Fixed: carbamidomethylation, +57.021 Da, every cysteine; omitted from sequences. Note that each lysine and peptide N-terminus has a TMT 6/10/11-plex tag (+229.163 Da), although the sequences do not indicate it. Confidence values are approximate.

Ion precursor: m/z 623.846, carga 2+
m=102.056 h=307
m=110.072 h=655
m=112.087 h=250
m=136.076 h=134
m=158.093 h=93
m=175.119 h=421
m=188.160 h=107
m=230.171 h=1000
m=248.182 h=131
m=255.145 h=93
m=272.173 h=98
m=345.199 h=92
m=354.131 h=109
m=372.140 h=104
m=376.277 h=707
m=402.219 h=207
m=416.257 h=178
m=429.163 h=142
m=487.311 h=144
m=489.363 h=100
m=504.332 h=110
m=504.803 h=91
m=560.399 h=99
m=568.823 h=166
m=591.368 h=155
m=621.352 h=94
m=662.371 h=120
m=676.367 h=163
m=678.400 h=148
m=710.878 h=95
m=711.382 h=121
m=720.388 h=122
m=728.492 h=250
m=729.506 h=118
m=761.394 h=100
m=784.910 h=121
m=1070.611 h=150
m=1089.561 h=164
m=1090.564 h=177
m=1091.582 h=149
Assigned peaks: 230.171 cleaved tag, 175.119 y1, 112.087 immonium R-NH3, 416.257 b1, 272.173 y2, 158.093 y1-NH3, 255.145 y2-NH3
Putative peptide: WDLAM(+15.99)LPR
How sure: 40%
Not ruled out: DSVTETLPR - 20%
Neutral mass: 1245.677 Da

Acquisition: The sample was taken from Homo sapiens. The proteins were cleaved with trypsin. The peptide ions were fragmented by HCD; the mass spectrometer was Q Exactive.